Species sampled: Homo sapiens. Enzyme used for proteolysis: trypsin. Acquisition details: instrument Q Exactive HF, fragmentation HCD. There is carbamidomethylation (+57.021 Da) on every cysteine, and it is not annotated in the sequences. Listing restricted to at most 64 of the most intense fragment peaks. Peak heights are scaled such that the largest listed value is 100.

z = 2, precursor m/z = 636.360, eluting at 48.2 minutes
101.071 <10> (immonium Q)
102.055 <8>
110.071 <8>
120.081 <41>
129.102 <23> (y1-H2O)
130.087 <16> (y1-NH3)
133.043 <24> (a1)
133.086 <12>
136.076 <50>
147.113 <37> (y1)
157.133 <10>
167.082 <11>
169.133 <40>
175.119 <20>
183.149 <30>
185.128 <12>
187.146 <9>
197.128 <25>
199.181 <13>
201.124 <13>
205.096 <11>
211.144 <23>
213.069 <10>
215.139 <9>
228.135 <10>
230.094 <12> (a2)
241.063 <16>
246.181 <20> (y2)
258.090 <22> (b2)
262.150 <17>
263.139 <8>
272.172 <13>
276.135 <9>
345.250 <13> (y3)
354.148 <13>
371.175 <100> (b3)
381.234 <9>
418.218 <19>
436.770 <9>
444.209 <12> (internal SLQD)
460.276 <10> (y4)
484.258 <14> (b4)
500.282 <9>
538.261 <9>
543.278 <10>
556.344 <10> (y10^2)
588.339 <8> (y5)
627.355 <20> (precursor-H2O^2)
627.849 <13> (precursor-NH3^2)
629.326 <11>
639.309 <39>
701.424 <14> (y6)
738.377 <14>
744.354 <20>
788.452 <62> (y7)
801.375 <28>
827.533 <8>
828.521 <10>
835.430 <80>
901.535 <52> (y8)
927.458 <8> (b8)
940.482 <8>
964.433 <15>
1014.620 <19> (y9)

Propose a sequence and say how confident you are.
CPILSLQDVVK (90%)

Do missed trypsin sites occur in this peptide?
There are none.

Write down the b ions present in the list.
b2, b3, b4 and b8.

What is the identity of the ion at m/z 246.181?
That peak, m/z 246.181, is y2: the last 2 residues (VK), charge 1+.